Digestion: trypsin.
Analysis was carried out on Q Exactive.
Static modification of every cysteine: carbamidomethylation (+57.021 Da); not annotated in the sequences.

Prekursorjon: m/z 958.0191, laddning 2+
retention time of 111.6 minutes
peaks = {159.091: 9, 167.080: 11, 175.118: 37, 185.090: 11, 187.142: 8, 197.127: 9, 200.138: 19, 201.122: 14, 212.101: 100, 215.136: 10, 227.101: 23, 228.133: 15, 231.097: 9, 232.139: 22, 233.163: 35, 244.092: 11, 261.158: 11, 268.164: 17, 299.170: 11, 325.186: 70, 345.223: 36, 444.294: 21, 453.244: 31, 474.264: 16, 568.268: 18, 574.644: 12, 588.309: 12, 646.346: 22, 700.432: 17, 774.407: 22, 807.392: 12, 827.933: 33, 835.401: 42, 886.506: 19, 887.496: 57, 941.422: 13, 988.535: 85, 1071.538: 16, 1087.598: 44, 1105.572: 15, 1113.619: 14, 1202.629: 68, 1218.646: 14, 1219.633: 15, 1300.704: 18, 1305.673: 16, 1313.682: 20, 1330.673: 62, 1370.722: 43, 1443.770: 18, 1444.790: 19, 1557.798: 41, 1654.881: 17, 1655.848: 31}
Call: FLPNLQDVTLQSDVLGR 99%
PTMs: none
Precursor error: +1.3 ppm
Bonds covered: 14 of 16
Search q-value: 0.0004
Measured neutral mass: 1914.024 Da
Identified fragments: 212.101 is internal PN; 988.535 is y9; 325.186 is internal LPN; 1202.629 is y11; 1330.673 is y12; 887.496 is y8; 1087.598 is y10; 1557.798 is y14; 175.118 is y1; 345.223 is y3; 233.163 is a2; 827.933 is y15 2+; 453.244 is internal PNLQ; 646.346 is y6; 774.407 is y7; 232.139 is y2; 444.294 is y4; 1313.682 is y12-NH3; 200.138 is internal NL-CO; 568.268 is internal PNLQD; 1443.770 is y13; 1654.881 is y15; 228.133 is internal NL; 201.122 is internal VT; 261.158 is b2; 244.092 is internal QD; 215.136 is internal TL; 197.127 is internal TL-H2O; 187.142 is internal TL-CO